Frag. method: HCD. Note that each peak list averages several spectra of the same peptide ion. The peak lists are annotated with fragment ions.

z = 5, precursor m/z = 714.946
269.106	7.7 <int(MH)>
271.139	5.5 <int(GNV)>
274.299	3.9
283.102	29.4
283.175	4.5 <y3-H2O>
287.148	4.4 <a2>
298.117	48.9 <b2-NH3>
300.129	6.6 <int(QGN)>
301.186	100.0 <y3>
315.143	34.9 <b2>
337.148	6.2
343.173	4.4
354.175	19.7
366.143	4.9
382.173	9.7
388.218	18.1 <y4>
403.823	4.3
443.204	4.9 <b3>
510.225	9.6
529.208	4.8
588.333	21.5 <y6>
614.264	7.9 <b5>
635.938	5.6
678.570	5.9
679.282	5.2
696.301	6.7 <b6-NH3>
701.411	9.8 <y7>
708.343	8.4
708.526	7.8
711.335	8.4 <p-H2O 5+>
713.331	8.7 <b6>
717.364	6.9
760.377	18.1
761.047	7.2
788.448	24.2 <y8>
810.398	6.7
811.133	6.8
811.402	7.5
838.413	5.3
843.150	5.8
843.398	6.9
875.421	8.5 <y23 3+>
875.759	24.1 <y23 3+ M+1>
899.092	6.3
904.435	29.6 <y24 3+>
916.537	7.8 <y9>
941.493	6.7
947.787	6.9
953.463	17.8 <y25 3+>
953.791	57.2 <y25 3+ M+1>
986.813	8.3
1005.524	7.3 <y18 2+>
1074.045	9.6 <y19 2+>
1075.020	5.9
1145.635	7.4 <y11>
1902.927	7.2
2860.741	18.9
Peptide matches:
1. WQQGNVFSC[Carbamidomethyl]SVMHEALHNHYTQKSLSLSPGK (confidence 99%)
Mods: carbamidomethylation on C9
Matched intensity: 65%
Stretches of unproven order: W1-Q2, G4-N5, C9-M12, E14-Y20, T21-Q22, S26-L27, P29-K31